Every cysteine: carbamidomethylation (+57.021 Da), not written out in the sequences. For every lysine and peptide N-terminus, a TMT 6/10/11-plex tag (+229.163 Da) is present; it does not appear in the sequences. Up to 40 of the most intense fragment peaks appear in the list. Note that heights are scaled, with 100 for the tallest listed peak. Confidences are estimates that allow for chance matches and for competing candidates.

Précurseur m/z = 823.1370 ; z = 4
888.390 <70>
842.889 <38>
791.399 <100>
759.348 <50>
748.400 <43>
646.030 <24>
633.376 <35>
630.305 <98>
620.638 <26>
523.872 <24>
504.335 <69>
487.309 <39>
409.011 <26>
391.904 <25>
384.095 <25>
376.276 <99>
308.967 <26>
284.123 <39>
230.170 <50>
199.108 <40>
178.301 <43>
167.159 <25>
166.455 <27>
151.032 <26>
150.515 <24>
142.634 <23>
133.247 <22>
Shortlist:
  GGGGGDEEPGEYQHIQTESPESADEQK [90%]
Mods: only the fixed ones
Chemical formula: C131[13C]8H211N35[15N]2O55
Monoisotopic mass: 3288.5060 Da
Matched intensity: 52%
Backbone bonds with an ion: 7 of 26
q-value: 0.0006
Source protein: A-kinase anchor protein 12 (Akap12, Q9WTQ5)
Taxon: Mus musculus
Order taken from the database: G1-D6, P9-A23
Matched peaks: cleaved tag (230.170); internal EPG (284.123); y1 (376.276); y2-NH3 (487.309); y2 (504.335); b6 (630.305); y3 (633.376); y4 (748.400); b7 (759.348); b8 (888.390)

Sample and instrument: Biological source: Mus musculus. Recorded for this sample: material: spinal cord, Triton X-100 insoluble fraction; extract: 0.5% Triton X-100 insoluble fraction. Digested with trypsin. Note that the instrument was Orbitrap Fusion Lumos.